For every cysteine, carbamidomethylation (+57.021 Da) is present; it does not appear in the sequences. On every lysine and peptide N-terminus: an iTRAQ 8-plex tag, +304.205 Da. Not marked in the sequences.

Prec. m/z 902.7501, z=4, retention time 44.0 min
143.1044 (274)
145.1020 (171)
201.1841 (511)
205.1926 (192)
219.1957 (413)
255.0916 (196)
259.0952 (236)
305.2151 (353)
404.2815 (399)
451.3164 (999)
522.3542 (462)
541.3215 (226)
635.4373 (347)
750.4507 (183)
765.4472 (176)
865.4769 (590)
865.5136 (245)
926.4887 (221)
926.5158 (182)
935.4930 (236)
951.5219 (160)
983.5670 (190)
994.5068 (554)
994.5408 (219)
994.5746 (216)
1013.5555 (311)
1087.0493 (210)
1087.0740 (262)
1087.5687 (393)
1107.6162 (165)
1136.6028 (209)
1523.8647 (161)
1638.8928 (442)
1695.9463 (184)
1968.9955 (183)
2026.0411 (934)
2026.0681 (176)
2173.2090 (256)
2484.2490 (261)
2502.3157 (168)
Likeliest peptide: VHILTDGRDVLDGSSVGFVETLENDLAK
Estimated confidence: probable
Modifications: only the fixed ones | Chemical formula: C144[13C]14H259N41[15N]2O52 | Calculated monoisotopic mass: 3606.9355 Da | Mass error: +9.9 ppm | Cleavages seen: 14 of 27 | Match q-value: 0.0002 | Protein match: 2,3-bisphosphoglycerate-independent phosphoglycerate mutase (Ahy_A04g018609, A0A445DE35) | Position in protein: 164-191 | Organism: Arachis hypogaea | Measured neutral mass: 3606.971 Da | Residues whose order the peaks leave open: H2-D6, G7-L11, V16-G17, E20-T21, L22-N24
Peak assignments: y1 (451.3164), y2 (522.3542), b12 (1638.8928), b1 (404.2815), b18++ isotope (1087.5687), y3 (635.4373), b17++ (1013.5555), b18++ (1087.0740), b21-H2O (2484.2490), b15++ (935.4930), b15-H2O++ (926.4887), b19++ (1136.6028), b6 (983.5670), b13 (1695.9463), y4 (750.4507), b17 (2026.0681), b21 (2502.3157), b11 (1523.8647)

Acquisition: Taxon: Arachis hypogaea. Sample conditions: run type: fraction series; material: shell; extract: high-pH reversed-phase peptide fraction; itraq channels: mixed treatment conditions. The protease used was trypsin. Run on TripleTOF 5600.